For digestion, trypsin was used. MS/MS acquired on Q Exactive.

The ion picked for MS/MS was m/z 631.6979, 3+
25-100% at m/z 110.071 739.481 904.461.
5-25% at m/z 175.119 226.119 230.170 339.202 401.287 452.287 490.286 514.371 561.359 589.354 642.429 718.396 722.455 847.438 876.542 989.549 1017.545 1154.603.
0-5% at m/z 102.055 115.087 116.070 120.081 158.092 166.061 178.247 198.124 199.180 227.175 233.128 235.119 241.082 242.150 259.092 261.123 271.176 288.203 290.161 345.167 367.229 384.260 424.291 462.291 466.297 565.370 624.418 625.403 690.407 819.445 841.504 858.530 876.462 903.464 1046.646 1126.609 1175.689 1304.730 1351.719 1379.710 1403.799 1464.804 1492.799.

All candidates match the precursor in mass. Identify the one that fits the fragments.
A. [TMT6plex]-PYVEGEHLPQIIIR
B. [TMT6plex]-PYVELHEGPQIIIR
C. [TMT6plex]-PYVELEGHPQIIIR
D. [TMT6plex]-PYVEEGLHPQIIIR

Choice D ([TMT6plex]-PYVEEGLHPQIIIR). A count of matched b and y ions gives 16 for A, 15 for B, 17 for C and 20 for D.

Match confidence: confident, 99%
Interpreted peaks:
y1 175.12
y2 288.20
y3 401.29
y4 514.37
y5 642.43
y6 739.48
y7 876.54
y9 1046.65
y10 1175.69
y11 1304.73
y12 1403.80
b2 490.29
b3 589.35
b4 718.40
b5 847.44
b6 904.46
b7 1017.55
b8 1154.60
b10 1379.71
b11 1492.80
y1-NH3 158.09
y2-NH3 271.18
y3-NH3 384.26
y5-NH3 625.40
y6-NH3 722.46
a2 462.29
a3 561.36
a4 690.41
a5 819.45
a6 876.46
a7 989.55
a8 1126.61
a10 1351.72
a11 1464.80
int. PQ-CO 198.12
int. II-CO 199.18
int. PQ 226.12
int. II 227.18
int. HP 235.12
int. EE-H2O 241.08
int. QI 242.15
int. EE 259.09
int. PQI 339.20
int. PQII 452.29
int. PQIII 565.37
immonium E 102.06
immonium H 110.07
whole tag 230.17